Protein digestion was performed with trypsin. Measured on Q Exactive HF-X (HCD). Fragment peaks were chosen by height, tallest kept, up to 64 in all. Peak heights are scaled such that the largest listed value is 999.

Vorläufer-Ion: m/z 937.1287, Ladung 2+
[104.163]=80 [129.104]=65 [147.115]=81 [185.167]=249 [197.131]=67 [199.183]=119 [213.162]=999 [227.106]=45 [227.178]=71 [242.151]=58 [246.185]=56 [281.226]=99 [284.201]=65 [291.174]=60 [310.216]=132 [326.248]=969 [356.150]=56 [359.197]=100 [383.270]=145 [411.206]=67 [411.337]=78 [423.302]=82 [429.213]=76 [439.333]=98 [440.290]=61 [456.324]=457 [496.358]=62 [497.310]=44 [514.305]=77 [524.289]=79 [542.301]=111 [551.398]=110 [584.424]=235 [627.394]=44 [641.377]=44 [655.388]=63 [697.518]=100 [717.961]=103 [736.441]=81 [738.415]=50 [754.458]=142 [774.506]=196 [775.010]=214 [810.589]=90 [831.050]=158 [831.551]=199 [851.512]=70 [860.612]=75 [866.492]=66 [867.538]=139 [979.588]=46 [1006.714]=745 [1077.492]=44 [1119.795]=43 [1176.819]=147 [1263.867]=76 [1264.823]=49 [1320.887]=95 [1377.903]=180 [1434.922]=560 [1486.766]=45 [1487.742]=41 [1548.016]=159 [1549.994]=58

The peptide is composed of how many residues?
It contains 19 residues.

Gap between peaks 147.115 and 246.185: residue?
With a residue mass of 99.068, valine (V) matches the gap of 99.070.

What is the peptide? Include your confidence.
IVIIGGGSGLPVIIKPLVK
P(correct): 99%

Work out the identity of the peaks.
y1-H2O	129.104
y1	147.115
a2	185.167
internal PV	197.131
internal II-CO	199.183
b2	213.162
internal II	227.178
y2	246.185
internal IIG	284.201
internal LPV	310.216
b3	326.248
internal VIIG	383.270
a4	411.337
internal LPVI	423.302
b4	439.333
y4	456.324
b5	496.358
internal PVIIK	551.398
y5	584.424
y6	697.518
y15++	717.961
b9-H2O	736.441
b9	754.458
y16++	774.506
y16++ M+1	775.010
y7	810.589
y17++	831.050
y17++ M+1	831.551
b10	867.538
y9	1006.714
y10	1119.795
y11	1176.819
y12	1263.867
y13	1320.887
y14	1377.903
y15	1434.922
y16	1548.016